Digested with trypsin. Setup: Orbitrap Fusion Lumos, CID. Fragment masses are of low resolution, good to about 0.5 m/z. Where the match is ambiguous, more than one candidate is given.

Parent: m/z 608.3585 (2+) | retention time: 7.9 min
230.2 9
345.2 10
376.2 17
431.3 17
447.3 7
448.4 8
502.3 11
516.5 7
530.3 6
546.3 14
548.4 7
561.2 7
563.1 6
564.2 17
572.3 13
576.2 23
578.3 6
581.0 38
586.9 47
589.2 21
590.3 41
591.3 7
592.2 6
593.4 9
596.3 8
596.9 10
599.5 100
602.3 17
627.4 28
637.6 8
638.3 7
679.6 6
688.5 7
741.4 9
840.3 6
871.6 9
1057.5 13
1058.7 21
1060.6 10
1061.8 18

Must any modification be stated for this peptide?
Yes. Modification list: a TMT 6/10/11-plex tag on the N-terminus and a TMT 6/10/11-plex tag on K9.

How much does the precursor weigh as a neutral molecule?
From (m/z − 1.00728) × 2 we get 1214.702 Da.

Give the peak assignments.
y1 at 376.2 | y3 at 530.3 | y4 at 627.4 | b4 at 502.3 | b5 at 589.2 | b8 at 840.3 | a5 at 561.2 | parent-H2O^2 at 599.5

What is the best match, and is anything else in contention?
1. [+229.1629]-SGAGSPPGK[+229.1629] | confident, 98%